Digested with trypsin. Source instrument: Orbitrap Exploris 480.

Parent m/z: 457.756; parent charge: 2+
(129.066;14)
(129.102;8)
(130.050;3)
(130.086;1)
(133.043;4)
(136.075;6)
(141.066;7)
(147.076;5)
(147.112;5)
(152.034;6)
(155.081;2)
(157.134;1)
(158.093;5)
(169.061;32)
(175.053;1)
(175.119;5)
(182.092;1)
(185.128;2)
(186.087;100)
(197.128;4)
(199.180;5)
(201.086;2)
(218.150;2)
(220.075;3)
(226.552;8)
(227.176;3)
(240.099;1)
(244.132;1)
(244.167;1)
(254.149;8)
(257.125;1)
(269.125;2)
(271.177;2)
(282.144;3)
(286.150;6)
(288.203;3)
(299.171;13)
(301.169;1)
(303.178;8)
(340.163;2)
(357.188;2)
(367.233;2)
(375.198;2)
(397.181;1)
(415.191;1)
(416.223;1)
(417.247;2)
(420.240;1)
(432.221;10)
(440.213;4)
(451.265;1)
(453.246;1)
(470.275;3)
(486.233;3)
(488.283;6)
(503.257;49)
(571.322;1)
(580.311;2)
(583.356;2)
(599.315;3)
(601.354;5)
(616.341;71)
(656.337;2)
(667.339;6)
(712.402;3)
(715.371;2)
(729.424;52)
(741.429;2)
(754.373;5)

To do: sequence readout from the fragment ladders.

With a charge of 2+, the precursor at m/z 457.756 amounts to 913.497 Da as a neutral molecule.

y series, read from the C-terminus, beginning at water plus a proton (19.018):
y1 147.076: +128.058 = Q
y2 303.178: +156.102 = R
y3 432.221: +129.043 = E
y4 503.257: +71.036 = A
y5 616.341: +113.084 = L/I
y6 729.424: +113.083 = L/I
Between the last y ion and the whole peptide (MH+): 185.08 = perhaps A + N, or G + Q (order unknown)

Beginning at a proton (1.007), read the b ions from the N-terminus:
b2 186.087: +185.080 = perhaps A + N, or G + Q (order unknown)
b3 299.171: +113.084 = L/I

That gives (185.080 Da)LLAERQ; these steps do not settle the rest. Read L as L or I.

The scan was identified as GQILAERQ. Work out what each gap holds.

GQ accounts for the 185.080 gap (calc. 185.080).
The whole peptide comes to 913.498 Da, against 913.497 measured.

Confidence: confident
Marked peaks:
ion	m/z
y1 +Q	147.076
y2 +R	303.178
y3 +E	432.221
y4 +A	503.257
y5 +L	616.341
y6 +I	729.424
b2 +GQ	186.087
b3 +I	299.171
y1-H2O	129.066
y1-NH3	130.050
y2-NH3	286.150
y3-NH3	415.191
y4-NH3	486.233
y5-NH3	599.315
y6-NH3	712.402
y7-H2O++	420.240
b2-NH3	169.061
b3-NH3	282.144
a2	158.093
a3	271.177
int. LA-CO	157.134
int. LA	185.128
int. IL-CO	199.180
int. AE	201.086
int. IL	227.176
int. AER	357.188
int. LAER	470.275